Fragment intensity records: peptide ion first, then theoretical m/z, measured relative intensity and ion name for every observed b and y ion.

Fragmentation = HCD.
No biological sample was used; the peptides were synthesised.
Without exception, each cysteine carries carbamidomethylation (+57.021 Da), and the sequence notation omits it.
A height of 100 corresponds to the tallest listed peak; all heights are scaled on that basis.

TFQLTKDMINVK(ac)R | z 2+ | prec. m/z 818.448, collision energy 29
picco 175.12 int. 23 [y1]
picco 249.12 int. 20 [b2]
picco 345.22 int. 11 [y2]
picco 377.18 int. 59 [b3]
picco 444.29 int. 3 [y3]
picco 490.27 int. 21 [b4]
picco 523.29 int. 8 [y8(2+)]
picco 558.34 int. 23 [y4]
picco 573.82 int. 12 [y9(2+)]
picco 591.31 int. 9 [b5]
picco 630.36 int. 18 [y10(2+)]
picco 671.42 int. 19 [y5]
picco 694.39 int. 42 [y11(2+)]
picco 767.92 int. 16 [y12(2+)]
picco 802.46 int. 40 [y6]
picco 834.44 int. 13 [b7]
picco 917.49 int. 83 [y7]
picco 965.48 int. 6 [b8]
picco 1045.58 int. 63 [y8]
picco 1078.56 int. 7 [b9]
picco 1146.63 int. 100 [y9]
picco 1259.71 int. 52 [y10]
picco 1291.67 int. 3 [b11]
picco 1387.77 int. 13 [y11]

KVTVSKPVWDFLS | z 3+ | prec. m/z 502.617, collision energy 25
picco 106.05 int. 69 [y1]
picco 219.13 int. 15 [y2]
picco 228.17 int. 6 [b2]
picco 329.22 int. 5 [b3]
picco 420.27 int. 2 [b8(2+)]
picco 428.29 int. 15 [b4]
picco 513.31 int. 6 [b9(2+)]
picco 515.32 int. 9 [b5]
picco 570.82 int. 47 [b10(2+)]
picco 643.41 int. 3 [b6]
picco 644.36 int. 100 [b11(2+)]
picco 700.90 int. 44 [b12(2+)]
picco 839.53 int. 3 [b8]
picco 1025.61 int. 1 [b9]

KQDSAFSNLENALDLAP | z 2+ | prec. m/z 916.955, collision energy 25
picco 116.07 int. 15 [y1]
picco 187.11 int. 21 [y2]
picco 300.19 int. 3 [y3]
picco 372.19 int. 3 [b3]
picco 530.26 int. 8 [b5]
picco 560.77 int. 2 [b10(2+)]
picco 617.79 int. 4 [b11(2+)]
picco 653.31 int. 43 [b12(2+)]
picco 677.33 int. 12 [b6]
picco 709.85 int. 12 [b13(2+)]
picco 764.36 int. 5 [b7]
picco 767.36 int. 100 [b14(2+)]
picco 823.90 int. 37 [b15(2+)]
picco 859.42 int. 37 [b16(2+)]
picco 878.40 int. 5 [b8]
picco 991.48 int. 7 [b9]
picco 1120.53 int. 9 [b10]
picco 1234.57 int. 5 [b11]
picco 1305.61 int. 8 [b12]
picco 1418.69 int. 4 [b13]
picco 1533.72 int. 6 [b14]
picco 1646.80 int. 6 [b15]
picco 1717.84 int. 4 [b16]

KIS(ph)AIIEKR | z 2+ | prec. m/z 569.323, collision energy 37
picco 175.12 int. 100 [y1]
picco 242.19 int. 44 [b2]
picco 303.21 int. 98 [y2]
picco 432.26 int. 21 [y3]
picco 545.34 int. 43 [y4]
picco 658.42 int. 40 [y5]
picco 729.46 int. 69 [y6]
picco 896.46 int. 13 [y7]

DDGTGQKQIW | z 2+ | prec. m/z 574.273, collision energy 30
picco 205.10 int. 100 [y1]
picco 231.06 int. 23 [b2]
picco 288.08 int. 12 [b3]
picco 318.18 int. 20 [y2]
picco 389.13 int. 8 [b4]
picco 415.69 int. 7 [b8(2+)]
picco 574.21 int. 17 [b6]
picco 702.31 int. 13 [b7]
picco 759.41 int. 16 [y6]
picco 830.36 int. 64 [b8]
picco 860.46 int. 5 [y7]
picco 917.48 int. 5 [y8]
picco 943.45 int. 56 [b9]

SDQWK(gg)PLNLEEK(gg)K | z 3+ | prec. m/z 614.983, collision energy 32
picco 147.11 int. 22 [y1]
picco 203.07 int. 42 [b2]
picco 331.12 int. 55 [b3]
picco 389.25 int. 51 [y2]
picco 428.70 int. 6 [b6(2+)]
picco 485.24 int. 11 [b7(2+)]
picco 517.20 int. 30 [b4]
picco 518.29 int. 50 [y3]
picco 542.80 int. 49 [y8(2+)]
picco 647.34 int. 83 [y4]
picco 663.87 int. 55 [y9(2+)]
picco 756.91 int. 10 [y10(2+)]
picco 759.34 int. 29 [b5]
picco 760.42 int. 64 [y5]
picco 874.46 int. 92 [y6]
picco 969.48 int. 13 [b7]
picco 987.55 int. 25 [y7]
picco 1084.60 int. 100 [y8]

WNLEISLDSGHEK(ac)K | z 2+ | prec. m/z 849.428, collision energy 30
picco 147.11 int. 8 [y1]
picco 301.13 int. 68 [b2]
picco 317.22 int. 11 [y2]
picco 414.21 int. 22 [b3]
picco 446.26 int. 9 [y3]
picco 543.26 int. 23 [b4]
picco 583.32 int. 7 [y4]
picco 640.34 int. 10 [y5]
picco 642.83 int. 3 [y11(2+)]
picco 656.34 int. 4 [b5]
picco 699.37 int. 17 [y12(2+)]
picco 727.37 int. 34 [y6]
picco 756.39 int. 9 [y13(2+)]
picco 842.40 int. 34 [y7]
picco 955.48 int. 25 [y8]
picco 1042.52 int. 100 [y9]
picco 1155.60 int. 55 [y10]
picco 1284.64 int. 40 [y11]
picco 1397.73 int. 30 [y12]

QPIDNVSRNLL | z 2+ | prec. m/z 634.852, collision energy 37
picco 132.10 int. 17 [y1]
picco 245.19 int. 8 [y2]
picco 339.20 int. 7 [b3]
picco 512.76 int. 8 [b9(2+)]
picco 515.33 int. 15 [y4]
picco 569.30 int. 57 [b10(2+)]
picco 602.36 int. 91 [y5]
picco 667.34 int. 3 [b6]
picco 701.43 int. 43 [y6]
picco 754.37 int. 5 [b7]
picco 815.47 int. 85 [y7]
picco 930.50 int. 100 [y8]
picco 1043.58 int. 92 [y9]
picco 1140.64 int. 9 [y10]

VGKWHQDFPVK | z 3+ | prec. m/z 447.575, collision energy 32
picco 147.11 int. 78 [y1]
picco 157.10 int. 12 [b2]
picco 246.18 int. 15 [y2]
picco 304.67 int. 3 [b5(2+)]
picco 343.23 int. 64 [y3]
picco 368.70 int. 4 [b6(2+)]
picco 426.21 int. 29 [b7(2+)]
picco 435.73 int. 21 [y7(2+)]
picco 471.27 int. 3 [b4]
picco 490.30 int. 54 [y4]
picco 499.75 int. 39 [b8(2+)]
picco 528.77 int. 31 [y8(2+)]
picco 548.27 int. 23 [b9(2+)]
picco 592.81 int. 13 [y9(2+)]
picco 597.81 int. 2 [b10(2+)]
picco 605.33 int. 23 [y5]
picco 608.33 int. 10 [b5]
picco 621.32 int. 100 [y10(2+)]
picco 733.39 int. 27 [y6]
picco 736.39 int. 2 [b6]
picco 851.42 int. 4 [b7]
picco 870.45 int. 40 [y7]
picco 998.48 int. 15 [b8]
picco 1056.53 int. 15 [y8]
picco 1095.54 int. 12 [b9]

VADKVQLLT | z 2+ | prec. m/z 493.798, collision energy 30
picco 120.07 int. 38 [y1]
picco 171.11 int. 21 [b2]
picco 233.15 int. 18 [y2]
picco 286.14 int. 4 [b3]
picco 321.18 int. 12 [b6(2+)]
picco 377.73 int. 17 [b7(2+)]
picco 414.23 int. 7 [b4]
picco 434.27 int. 1 [b8(2+)]
picco 474.29 int. 2 [y4]
picco 513.30 int. 9 [b5]
picco 641.36 int. 36 [b6]
picco 701.46 int. 1 [y6]
picco 754.45 int. 100 [b7]
picco 816.48 int. 13 [y7]
picco 867.53 int. 11 [b8]
picco 887.52 int. 11 [y8]